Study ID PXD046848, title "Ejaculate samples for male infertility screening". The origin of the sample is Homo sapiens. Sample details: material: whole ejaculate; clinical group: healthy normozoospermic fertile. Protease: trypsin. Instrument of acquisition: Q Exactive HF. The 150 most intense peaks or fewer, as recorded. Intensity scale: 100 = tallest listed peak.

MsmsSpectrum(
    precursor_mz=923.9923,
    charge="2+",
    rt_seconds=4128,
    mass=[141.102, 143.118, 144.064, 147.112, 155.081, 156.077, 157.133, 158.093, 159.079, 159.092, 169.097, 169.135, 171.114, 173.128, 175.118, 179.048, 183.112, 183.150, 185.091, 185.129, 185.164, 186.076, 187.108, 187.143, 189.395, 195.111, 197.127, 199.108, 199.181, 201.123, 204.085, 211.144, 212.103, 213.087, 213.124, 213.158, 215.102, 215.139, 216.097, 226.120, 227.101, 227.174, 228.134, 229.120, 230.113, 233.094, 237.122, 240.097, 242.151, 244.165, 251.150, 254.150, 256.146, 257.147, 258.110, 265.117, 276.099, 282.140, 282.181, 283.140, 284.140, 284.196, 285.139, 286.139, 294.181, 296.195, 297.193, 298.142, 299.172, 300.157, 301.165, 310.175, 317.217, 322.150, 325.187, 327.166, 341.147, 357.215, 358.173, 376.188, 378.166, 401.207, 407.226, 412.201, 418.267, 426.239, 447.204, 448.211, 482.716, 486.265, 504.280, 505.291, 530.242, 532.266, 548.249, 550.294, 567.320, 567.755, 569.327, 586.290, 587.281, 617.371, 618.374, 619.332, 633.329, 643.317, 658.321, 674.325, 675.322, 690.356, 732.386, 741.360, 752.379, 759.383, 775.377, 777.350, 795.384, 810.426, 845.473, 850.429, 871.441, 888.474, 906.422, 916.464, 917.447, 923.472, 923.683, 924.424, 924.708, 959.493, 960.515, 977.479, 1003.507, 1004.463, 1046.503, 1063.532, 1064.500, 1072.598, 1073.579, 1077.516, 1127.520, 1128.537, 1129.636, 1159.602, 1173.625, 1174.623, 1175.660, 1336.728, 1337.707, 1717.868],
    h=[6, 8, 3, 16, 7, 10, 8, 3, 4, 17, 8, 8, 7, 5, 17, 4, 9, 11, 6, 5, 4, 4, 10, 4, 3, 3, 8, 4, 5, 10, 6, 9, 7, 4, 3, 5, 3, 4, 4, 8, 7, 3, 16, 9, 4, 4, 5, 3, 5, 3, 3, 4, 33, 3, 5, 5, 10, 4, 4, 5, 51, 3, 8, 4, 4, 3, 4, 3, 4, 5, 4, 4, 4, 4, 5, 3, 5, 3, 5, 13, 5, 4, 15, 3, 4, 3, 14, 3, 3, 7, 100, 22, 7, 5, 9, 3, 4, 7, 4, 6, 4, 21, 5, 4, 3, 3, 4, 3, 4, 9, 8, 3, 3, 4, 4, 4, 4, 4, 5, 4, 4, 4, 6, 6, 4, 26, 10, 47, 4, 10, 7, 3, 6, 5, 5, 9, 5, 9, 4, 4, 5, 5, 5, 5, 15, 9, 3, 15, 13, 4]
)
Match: GAVPWYTINLDLPPYK 0.99
Modifications: none
Formula: C90H131N19O23
Error: +1.9 ppm
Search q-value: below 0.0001
Protein match: Acid ceramidase (ASAH1, Q13510)
Species: Homo sapiens
Observed mass: 1845.970 Da
Order not fixed by the main ion series: G1-V3
Ion assignments: 147.11 is y1+; 159.09 is imm W; 228.13 is b3+; 297.19 is a4+; 310.18 is y2+; 325.19 is b4+; 358.17 is internal PPY; 407.23 is y3+; 447.20 is internal PWY; 448.21 is internal PWY isotope; 504.28 is y4+; 548.25 is internal PWYT; 617.37 is y5+; 618.37 is y5+ isotope; 674.33 is b6+; 732.39 is y6+; 775.38 is b7+; 810.43 is y13++; 845.47 is y7+; 888.47 is b8+; 1072.60 is y9+; 1336.73 is y11+